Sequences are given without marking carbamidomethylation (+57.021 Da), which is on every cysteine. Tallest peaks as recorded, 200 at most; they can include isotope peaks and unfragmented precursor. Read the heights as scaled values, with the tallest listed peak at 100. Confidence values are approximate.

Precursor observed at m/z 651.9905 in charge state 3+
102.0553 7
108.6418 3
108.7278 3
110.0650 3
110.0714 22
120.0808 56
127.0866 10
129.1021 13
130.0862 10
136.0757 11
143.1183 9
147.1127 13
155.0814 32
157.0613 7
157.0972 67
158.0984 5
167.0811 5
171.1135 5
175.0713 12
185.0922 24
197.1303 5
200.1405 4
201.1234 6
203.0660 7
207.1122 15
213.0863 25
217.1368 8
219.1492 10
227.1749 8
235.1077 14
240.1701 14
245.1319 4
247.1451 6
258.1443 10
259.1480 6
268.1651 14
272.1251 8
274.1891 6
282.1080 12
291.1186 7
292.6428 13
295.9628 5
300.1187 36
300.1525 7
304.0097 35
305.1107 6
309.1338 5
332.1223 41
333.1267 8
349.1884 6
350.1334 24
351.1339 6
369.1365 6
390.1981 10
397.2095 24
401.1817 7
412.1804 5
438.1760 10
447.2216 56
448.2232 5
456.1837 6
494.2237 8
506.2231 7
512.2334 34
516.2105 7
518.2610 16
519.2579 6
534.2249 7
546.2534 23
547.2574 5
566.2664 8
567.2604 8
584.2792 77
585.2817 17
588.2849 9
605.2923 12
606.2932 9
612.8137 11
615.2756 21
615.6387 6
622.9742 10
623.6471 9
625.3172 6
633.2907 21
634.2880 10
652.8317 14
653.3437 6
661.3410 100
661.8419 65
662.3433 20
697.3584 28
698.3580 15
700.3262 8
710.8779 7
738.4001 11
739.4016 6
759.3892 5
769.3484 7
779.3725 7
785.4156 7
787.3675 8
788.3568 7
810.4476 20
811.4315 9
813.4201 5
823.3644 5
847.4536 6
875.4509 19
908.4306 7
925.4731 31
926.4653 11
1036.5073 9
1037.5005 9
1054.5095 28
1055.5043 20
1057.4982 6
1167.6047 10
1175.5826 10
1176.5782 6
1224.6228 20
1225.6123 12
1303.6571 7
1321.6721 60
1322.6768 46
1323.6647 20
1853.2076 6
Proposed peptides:
  SPN(deam)SFVPGIEDLLHGNEK [secure, 98%]
Mods: deamidation on N3 | Elemental formula: C86H132N22O30 | Monoisotopic mass: 1952.9480 Da | Precursor mass error: +0.9 ppm | Intensity explained: 77% | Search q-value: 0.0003 | Source protein: Cytochrome bd quinol oxidase subunit I (cydA, A0AAI8QF76) | Organism: Helicobacter cinaedi
Identified fragments:
immonium E	102.0553
immonium H	110.0714
immonium F	120.0808
internal PG-CO	127.0866
y1-H2O+	129.1021
y1-NH3+	130.0862
internal GI-CO	143.1183
y1+	147.1127
internal PG	155.0814
a2+	157.0972
a2+ M+1	158.0984
b2-H2O+	167.0811
internal GI	171.1135
internal N(deam)S-CO	175.0713
b2+	185.0922
internal VP	197.1303
internal N(deam)S	203.0660
internal SF-CO	207.1122
internal PN(deam)	213.0863
internal FV-CO	219.1492
internal LL	227.1749
internal SF	235.1077
internal FV	247.1451
y2-H2O+	258.1443
internal PGI	268.1651
a3+	272.1251
b3-H2O+	282.1080
y5++	292.6428
b3+	300.1187
internal N(deam)SF-H2O	332.1223
internal N(deam)SF-H2O M+1	333.1267
y6++	349.1884
internal N(deam)SF	350.1334
internal N(deam)SF M+1	351.1339
b4-H2O+	369.1365
y3+	390.1981
y7-NH3++	397.2095
internal HGNE	438.1760
y4+	447.2216
y4+ M+1	448.2232
a5+	506.2231
internal PGIED	512.2334
b5-H2O+	516.2105
b5+	534.2249
internal PN(deam)SFV	546.2534
internal PN(deam)SFV M+1	547.2574
y5-H2O+	566.2664
y5-NH3+	567.2604
y5+	584.2792
y5+ M+1	585.2817
a6+	605.2923
a6+ M+1	606.2932
y11++	612.8137
b6-H2O+	615.2756
internal PGIEDL	625.3172
b6+	633.2907
b6+ M+1	634.2880
y12++	661.3410
y12++ M+1	661.8419
y12++ M+2	662.3433
y6+	697.3584
y6+ M+1	698.3580
y13++	710.8779
b8-H2O+	769.3484
b8+	787.3675
y7+	810.4476
y8+	925.4731
y9-H2O+	1036.5073
y9+	1054.5095
y9+ M+1	1055.5043
y10+	1167.6047
y11+	1224.6228
y12-H2O+	1303.6571
y12+	1321.6721
y12+ M+1	1322.6768

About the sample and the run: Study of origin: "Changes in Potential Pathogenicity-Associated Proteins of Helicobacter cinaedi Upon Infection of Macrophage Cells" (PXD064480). Species sampled: Helicobacter cinaedi CCUG 18818 = ATCC BAA-847. Digestion of the proteins employed trypsin. Acquisition instrument: Q Exactive HF.